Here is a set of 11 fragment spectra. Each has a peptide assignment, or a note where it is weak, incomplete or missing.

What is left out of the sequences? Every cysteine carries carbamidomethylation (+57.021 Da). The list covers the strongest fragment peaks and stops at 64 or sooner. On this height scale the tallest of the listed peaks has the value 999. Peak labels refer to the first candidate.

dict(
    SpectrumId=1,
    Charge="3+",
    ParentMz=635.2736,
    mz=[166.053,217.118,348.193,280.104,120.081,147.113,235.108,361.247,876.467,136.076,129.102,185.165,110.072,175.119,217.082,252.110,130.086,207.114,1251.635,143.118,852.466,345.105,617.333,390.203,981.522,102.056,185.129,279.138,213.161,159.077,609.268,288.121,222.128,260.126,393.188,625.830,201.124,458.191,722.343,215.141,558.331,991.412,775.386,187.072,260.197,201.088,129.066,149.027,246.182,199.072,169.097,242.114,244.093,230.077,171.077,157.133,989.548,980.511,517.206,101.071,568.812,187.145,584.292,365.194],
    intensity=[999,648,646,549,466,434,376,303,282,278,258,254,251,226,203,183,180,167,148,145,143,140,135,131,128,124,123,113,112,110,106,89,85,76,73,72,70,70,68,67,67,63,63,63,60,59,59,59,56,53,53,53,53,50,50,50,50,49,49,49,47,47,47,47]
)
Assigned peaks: -
Proposed peptides: no reliable match

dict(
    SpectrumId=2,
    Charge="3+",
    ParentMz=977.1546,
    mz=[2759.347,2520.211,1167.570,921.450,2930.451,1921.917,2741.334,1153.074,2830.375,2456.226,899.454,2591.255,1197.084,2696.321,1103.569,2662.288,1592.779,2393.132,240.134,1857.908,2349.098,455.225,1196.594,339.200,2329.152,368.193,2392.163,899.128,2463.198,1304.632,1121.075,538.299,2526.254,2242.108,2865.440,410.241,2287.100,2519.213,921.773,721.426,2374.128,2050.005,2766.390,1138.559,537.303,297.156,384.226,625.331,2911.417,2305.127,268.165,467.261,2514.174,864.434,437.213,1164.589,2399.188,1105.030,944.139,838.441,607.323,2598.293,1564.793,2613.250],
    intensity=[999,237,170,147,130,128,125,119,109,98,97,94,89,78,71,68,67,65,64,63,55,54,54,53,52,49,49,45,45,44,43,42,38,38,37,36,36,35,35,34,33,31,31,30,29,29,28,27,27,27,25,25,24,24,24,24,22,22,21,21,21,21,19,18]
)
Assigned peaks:
537.30 → y5
721.43 → y7 +AI
1167.57 → y11
1304.63 → y12 +H
1921.92 → y17
2050.01 → y18 +K
2305.13 → y21 +PSA
1153.07 → y21 2+
2392.16 → y22 +S
1196.59 → y22 2+
2463.20 → y23 +A
2520.21 → y24 +G
2591.26 → y25 +A
2662.29 → y26 +A
2759.35 → y27 +P
2830.38 → y28 +A
944.14 → y28 3+
268.17 → b3 +VAP
339.20 → b4 +A
410.24 → b5 +A
467.26 → b6 +G
538.30 → b7 +A
625.33 → b8 +S
1105.03 → b22 2+
2393.13 → b24 +AI
1197.08 → b24 2+
1103.57 → y11-CH4SO
1857.91 → y17-CH4SO
2287.10 → y21-H2O
1121.08 → y21-CH4SO 2+
2374.13 → y22-H2O
1164.59 → y22-CH4SO 2+
2399.19 → y23-CH4SO
2456.23 → y24-CH4SO
2598.29 → y26-CH4SO
2741.33 → y27-H2O
2766.39 → y28-CH4SO
607.32 → b8-H2O
2329.15 → b24-CH4SO
2519.21 → b26-H2O
240.13 → int(APA)
297.16 → int(PAAG)
368.19 → int(PAAGA)
384.23 → int(PSAK)
455.23 → int(PAAGAS)
Proposed peptides:
1) VAPAAGASPSAKPQYTQHPM(ox)SDAIGSFVK	99%
Matched intensity: 79%

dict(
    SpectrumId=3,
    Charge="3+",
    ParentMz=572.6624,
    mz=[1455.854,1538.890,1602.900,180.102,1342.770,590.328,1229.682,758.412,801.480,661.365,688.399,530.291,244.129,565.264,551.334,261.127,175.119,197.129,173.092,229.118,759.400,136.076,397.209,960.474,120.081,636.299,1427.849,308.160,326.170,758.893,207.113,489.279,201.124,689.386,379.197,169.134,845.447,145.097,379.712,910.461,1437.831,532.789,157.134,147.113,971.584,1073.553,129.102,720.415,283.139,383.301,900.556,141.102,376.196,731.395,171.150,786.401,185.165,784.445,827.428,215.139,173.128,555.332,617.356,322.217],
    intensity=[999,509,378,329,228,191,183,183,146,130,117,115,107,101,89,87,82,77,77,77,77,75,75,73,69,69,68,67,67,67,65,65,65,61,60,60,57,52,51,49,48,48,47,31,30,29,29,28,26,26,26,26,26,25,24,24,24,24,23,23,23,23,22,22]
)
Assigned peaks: -
Proposed peptides: unidentified

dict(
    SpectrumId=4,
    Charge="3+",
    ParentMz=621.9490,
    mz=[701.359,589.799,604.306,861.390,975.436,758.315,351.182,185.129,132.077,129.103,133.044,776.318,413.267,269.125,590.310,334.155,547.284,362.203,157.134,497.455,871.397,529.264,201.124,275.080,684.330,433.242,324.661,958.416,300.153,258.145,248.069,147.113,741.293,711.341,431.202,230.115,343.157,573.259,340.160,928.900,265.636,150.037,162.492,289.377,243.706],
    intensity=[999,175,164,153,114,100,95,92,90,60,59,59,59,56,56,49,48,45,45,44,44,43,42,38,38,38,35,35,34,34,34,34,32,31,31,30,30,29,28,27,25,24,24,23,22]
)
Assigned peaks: -
Proposed peptides: no confident match

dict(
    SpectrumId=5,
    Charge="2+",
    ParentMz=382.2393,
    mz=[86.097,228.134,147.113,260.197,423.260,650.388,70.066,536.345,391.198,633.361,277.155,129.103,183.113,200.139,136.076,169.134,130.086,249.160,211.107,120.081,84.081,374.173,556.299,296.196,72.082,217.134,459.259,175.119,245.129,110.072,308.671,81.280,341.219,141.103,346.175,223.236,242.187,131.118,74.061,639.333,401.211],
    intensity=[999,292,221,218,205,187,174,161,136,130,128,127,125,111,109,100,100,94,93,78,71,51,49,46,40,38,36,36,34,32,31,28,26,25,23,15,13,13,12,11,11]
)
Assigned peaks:
147.11 → y1 +K
260.20 → y2 +I
391.20 → b4
129.10 → y1-H2O
130.09 → y1-NH3
242.19 → y2-H2O
74.06 → imm. T
84.08 → imm. K-NH3
86.10 → imm. L/I
120.08 → imm. F
Proposed peptides:
1) AFTALIK	35%

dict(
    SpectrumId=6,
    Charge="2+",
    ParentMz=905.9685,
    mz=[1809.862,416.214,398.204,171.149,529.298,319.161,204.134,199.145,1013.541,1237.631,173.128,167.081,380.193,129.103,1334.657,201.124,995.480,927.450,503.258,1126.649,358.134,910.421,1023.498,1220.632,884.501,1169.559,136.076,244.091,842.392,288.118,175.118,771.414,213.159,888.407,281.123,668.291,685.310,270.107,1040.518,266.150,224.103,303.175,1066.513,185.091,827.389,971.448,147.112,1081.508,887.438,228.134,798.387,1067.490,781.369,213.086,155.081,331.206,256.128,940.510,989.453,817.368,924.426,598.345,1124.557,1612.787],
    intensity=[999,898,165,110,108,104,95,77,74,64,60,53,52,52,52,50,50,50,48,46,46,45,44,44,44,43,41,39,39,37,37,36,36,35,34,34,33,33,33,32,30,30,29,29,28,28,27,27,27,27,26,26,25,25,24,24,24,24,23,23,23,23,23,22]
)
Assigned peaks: -
Proposed peptides: not identified

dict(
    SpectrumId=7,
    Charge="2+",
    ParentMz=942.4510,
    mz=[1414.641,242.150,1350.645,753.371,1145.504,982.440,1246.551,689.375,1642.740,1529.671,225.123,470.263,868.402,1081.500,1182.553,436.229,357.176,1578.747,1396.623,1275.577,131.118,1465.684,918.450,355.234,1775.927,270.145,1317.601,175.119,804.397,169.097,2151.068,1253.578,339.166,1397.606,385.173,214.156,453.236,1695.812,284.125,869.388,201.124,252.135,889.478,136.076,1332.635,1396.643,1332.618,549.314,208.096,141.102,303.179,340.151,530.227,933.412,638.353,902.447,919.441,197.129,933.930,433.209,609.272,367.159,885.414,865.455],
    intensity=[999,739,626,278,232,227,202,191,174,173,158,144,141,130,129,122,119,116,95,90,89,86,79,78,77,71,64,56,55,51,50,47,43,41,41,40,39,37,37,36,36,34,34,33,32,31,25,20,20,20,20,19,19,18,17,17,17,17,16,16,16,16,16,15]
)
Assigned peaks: -
Proposed peptides: no confident match

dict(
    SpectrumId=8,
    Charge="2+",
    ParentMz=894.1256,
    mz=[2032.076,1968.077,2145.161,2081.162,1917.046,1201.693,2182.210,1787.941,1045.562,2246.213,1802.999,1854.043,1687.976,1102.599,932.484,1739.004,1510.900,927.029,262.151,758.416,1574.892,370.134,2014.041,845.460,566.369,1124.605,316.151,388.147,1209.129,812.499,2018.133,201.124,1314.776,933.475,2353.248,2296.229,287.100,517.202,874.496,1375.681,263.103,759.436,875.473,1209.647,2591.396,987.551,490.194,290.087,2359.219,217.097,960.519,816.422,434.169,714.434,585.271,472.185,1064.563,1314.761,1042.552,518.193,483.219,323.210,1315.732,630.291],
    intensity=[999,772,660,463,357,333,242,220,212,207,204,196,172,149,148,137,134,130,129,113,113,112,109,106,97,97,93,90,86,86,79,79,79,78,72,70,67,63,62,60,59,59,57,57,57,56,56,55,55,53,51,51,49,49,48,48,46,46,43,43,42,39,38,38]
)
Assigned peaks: -
Proposed peptides: unidentified

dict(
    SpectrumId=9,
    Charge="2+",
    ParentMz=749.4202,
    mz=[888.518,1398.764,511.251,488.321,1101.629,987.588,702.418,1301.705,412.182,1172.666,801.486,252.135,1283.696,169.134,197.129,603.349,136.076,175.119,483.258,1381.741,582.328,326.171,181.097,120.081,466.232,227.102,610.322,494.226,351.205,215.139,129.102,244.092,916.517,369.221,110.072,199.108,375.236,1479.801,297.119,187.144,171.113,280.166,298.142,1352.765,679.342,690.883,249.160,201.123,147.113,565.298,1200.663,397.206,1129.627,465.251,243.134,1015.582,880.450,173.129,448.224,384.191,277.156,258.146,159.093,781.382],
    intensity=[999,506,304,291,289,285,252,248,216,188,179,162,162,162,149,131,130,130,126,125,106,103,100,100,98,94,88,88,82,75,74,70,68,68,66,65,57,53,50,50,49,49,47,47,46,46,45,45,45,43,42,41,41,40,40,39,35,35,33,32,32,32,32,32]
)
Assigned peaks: -
Proposed peptides: no confident match

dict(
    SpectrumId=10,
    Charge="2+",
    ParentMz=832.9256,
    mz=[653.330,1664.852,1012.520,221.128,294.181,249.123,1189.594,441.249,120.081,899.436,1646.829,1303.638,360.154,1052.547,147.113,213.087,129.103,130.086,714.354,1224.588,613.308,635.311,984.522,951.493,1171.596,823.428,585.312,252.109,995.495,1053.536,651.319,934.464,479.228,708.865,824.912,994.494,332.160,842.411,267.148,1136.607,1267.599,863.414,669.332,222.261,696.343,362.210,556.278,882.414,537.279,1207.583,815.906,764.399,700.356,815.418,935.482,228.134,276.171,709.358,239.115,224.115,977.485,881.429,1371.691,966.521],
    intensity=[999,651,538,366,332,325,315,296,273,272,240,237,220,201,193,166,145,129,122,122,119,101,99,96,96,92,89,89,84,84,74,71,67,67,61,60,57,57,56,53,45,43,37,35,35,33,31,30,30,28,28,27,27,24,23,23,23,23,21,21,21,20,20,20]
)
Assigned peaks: -
Proposed peptides: unknown

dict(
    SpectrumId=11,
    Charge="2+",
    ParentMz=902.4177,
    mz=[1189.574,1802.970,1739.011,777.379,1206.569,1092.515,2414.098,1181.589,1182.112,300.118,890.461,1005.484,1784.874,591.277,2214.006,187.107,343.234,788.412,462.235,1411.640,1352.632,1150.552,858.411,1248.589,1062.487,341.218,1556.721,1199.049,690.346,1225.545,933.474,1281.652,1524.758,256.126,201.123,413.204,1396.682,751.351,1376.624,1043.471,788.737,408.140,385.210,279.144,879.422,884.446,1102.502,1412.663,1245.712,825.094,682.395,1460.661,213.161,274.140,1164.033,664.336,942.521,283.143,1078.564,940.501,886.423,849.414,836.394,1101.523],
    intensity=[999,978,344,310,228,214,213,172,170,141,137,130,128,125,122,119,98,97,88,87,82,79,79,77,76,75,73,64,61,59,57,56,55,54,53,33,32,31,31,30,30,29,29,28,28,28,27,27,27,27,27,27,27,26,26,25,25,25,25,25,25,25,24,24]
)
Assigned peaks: -
Proposed peptides: unidentified

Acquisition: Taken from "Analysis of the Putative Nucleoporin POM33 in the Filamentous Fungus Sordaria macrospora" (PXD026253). The sample is from Sordaria macrospora. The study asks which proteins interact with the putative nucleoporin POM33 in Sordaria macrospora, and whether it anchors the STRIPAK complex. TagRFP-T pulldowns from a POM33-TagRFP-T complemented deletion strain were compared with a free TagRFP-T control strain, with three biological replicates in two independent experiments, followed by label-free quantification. The digest was prepared with trypsin. For these measurements the instrument was Q Exactive HF. The software merged each recognised isotope cluster into one peak at charge 1.